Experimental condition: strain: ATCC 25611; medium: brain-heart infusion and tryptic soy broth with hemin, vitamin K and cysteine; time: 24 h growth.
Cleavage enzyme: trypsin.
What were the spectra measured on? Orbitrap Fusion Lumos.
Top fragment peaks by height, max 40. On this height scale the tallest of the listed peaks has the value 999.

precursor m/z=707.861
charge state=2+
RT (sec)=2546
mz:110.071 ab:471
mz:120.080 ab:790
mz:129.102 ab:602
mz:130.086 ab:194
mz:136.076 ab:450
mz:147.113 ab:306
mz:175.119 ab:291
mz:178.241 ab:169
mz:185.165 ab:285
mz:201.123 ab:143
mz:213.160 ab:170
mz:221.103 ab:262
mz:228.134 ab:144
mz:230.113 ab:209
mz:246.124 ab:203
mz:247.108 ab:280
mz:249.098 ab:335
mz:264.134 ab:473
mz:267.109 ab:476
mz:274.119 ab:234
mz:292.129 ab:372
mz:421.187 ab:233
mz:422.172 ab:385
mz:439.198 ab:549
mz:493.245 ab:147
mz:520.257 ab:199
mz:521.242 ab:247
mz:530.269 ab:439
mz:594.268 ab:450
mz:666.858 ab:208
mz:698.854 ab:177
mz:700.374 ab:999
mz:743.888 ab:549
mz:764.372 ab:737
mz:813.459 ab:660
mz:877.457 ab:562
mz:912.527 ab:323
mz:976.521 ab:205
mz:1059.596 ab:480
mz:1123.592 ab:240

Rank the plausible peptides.
QYFVLGIGGTGM[Oxidation]R, 99%

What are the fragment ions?
120.08 (immonium F), 136.08 (immonium Y), 175.12 (y1), 185.17 (int VL-CO), 213.16 (int VL), 228.13 (int GIG), 264.13 (a2), 274.12 (b2-H2O), 292.13 (b2), 421.19 (b3-H2O), 422.17 (b3-NH3), 439.20 (b3), 520.26 (b4-H2O), 521.24 (b4-NH3), 530.27 (y6-CH4SO), 594.27 (y6), 698.85 (parent-H2O^2+), 700.37 (y8-CH4SO), 764.37 (y8), 813.46 (y9-CH4SO), 877.46 (y9), 912.53 (y10-CH4SO), 976.52 (y10), 1059.60 (y11-CH4SO), 1123.59 (y11)

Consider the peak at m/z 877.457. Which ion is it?
m/z 877.457: y9, the last 9 residues (LGIGGTGMR), charge 1+.